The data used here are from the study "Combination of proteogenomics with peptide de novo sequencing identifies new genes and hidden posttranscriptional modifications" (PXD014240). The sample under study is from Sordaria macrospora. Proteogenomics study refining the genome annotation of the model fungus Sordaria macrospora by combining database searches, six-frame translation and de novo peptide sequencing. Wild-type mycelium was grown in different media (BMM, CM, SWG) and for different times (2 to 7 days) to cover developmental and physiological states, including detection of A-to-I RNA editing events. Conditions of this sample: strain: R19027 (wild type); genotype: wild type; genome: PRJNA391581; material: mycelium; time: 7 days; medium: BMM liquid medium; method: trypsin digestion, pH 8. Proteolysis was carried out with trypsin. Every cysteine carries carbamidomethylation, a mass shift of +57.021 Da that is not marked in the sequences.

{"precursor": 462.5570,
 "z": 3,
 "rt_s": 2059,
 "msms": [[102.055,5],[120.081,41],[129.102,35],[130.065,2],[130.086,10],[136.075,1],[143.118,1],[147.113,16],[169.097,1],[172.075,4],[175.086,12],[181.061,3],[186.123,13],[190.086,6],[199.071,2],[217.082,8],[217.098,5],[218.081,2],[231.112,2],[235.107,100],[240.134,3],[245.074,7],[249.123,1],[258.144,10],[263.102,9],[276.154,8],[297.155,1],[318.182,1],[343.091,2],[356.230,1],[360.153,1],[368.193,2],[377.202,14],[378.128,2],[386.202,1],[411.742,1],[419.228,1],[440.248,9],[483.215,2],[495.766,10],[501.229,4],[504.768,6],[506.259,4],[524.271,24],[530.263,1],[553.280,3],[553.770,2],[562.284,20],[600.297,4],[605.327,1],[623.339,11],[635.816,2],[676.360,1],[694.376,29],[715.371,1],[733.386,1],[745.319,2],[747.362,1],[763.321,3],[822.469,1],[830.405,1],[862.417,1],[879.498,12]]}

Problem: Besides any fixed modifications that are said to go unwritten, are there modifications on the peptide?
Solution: Modifications to report: none.

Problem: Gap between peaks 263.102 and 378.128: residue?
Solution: The residue matching the gap of 115.026 is aspartate (D), residue mass 115.027.

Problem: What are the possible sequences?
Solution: DFDEGKAVFTEK, 0.99

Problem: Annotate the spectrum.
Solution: y1 = 147.11; y2 = 276.15; y3 = 377.20; y4 = 524.27; y5 = 623.34; y6 = 694.38; y7 = 822.47; y7^2+ = 411.74; y8 = 879.50; y8^2+ = 440.25; y9^2+ = 504.77; y10^2+ = 562.28; y11^2+ = 635.82; b2 = 263.10; b3 = 378.13; b7 = 763.32; y1-H2O = 129.10; y1-NH3 = 130.09; y2-H2O = 258.14; y4-H2O = 506.26; y5-H2O = 605.33; y6-H2O = 676.36; y9-H2O^2+ = 495.77; y10-H2O^2+ = 553.28; y10-NH3^2+ = 553.77; b7-H2O = 745.32; a2 = 235.11; int(GK) = 186.12; int(DE-CO) = 217.08; int(FT-H2O) = 231.11; int(DE) = 245.07; int(FT) = 249.12; int(AVF) = 318.18; int(GKAV) = 356.23; int(EGKA) = 386.20; int(AVFT) = 419.23; immonium E = 102.06; immonium F = 120.08